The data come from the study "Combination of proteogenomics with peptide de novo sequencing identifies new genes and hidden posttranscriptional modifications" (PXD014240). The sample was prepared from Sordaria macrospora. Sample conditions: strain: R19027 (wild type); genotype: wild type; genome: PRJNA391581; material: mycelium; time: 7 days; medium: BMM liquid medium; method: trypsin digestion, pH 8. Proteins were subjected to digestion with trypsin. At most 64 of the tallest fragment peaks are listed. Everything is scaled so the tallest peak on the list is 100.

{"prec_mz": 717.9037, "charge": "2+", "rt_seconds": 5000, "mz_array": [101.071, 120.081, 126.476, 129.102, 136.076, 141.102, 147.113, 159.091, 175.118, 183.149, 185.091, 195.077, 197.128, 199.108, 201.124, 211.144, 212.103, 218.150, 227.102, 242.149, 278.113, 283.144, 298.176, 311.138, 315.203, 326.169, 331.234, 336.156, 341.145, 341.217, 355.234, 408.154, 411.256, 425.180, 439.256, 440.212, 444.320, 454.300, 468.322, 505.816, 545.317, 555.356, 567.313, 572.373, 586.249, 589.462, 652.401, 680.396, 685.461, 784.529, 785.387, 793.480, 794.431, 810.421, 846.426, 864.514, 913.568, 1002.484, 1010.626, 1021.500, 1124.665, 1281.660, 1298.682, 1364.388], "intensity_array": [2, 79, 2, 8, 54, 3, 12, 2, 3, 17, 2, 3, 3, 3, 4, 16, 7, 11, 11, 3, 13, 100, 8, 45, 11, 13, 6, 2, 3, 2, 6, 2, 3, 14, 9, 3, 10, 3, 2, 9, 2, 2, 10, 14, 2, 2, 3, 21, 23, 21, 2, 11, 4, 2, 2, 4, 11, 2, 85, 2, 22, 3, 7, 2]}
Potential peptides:
1) FYNPEVIQLIAK (confidence 99%)
Calculated monoisotopic mass: 1433.7919 Da
Share of listed intensity explained: 83%
Backbone bonds with an ion: 10 of 11
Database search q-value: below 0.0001
Protein match: Phosphoglucomutase (SMACR_04221, A0A8S8ZTC5)
Taxon: Sordaria macrospora
Precursor neutral mass: 1433.793 Da
Residues the ladder does not order: F1-Y2
Peak identities: 283.144 a2, 1010.626 y9, 120.081 F immonium, 136.076 Y immonium, 311.138 b2, 685.461 y6, 1124.665 y10, 680.396 int(PEVIQL), 784.529 y7, 572.373 y5, 425.180 b3, 278.113 int(YN), 326.169 int(PEV), 147.113 y1, 218.150 y2, 227.102 int(PE), 913.568 y8, 567.313 int(PEVIQ), 444.320 y4, 505.816 y9++, 439.256 int(PEVI), 129.102 y1-H2O, 212.103 int(NP), 355.234 int(IQL), 331.234 y3, 201.124 y2-NH3, 454.300 int(VIQL), 242.149 int(IQ), 199.108 int(PE-CO), 341.145 int(NPE), 440.212 int(NPEV), 341.217 int(VIQ), 555.356 y5-NH3, 408.154 b3-NH3, 101.071 Q immonium